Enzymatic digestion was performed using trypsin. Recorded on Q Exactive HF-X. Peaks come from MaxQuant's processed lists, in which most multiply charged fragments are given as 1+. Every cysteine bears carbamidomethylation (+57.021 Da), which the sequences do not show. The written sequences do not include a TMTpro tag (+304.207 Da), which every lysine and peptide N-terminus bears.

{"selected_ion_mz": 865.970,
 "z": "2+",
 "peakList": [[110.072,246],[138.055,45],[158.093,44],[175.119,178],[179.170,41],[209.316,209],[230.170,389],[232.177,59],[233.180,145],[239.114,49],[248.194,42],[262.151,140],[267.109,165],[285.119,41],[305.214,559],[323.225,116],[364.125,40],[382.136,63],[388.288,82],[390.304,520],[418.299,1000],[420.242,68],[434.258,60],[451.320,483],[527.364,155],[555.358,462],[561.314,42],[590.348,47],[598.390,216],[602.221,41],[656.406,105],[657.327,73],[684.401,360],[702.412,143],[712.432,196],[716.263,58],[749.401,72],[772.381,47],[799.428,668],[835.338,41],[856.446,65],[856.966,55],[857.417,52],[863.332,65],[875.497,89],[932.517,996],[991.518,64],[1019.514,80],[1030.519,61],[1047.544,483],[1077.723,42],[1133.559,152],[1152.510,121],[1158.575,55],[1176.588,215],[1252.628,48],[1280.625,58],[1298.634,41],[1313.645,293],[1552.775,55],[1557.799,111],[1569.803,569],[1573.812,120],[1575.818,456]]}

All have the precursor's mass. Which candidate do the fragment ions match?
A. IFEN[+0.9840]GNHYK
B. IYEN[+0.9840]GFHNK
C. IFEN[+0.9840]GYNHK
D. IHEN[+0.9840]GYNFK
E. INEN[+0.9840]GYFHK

IHEN[+0.9840]GYNFK, labeled D. Matched b and y ions per candidate: 5 for A, 6 for B, 6 for C, 17 for D and 5 for E.

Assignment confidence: 99%
Annotated peaks: 418.299 is b1; 932.517 is y5; 799.428 is b4; 305.214 is cleaved tag; 390.304 is a1; 451.320 is y1; 1047.544 is y6; 555.358 is b2; 684.401 is b3; 1313.645 is y8; 110.072 is immonium H; 598.390 is y2; 1176.588 is y7; 712.432 is y3; 267.109 is internal HE; 527.364 is a2; 1133.559 is b7; 656.406 is a3; 875.497 is y4; 1019.514 is b6; 657.327 is y8^2; 856.446 is b5; 991.518 is a6; 382.136 is internal HEN[+0.9840]; 1030.519 is y6-17; 1280.625 is b8; 1158.575 is y7-18; 856.966 is p-18^2; 239.114 is internal HE-28; 1252.628 is a8; 364.125 is internal HEN[+0.9840]-18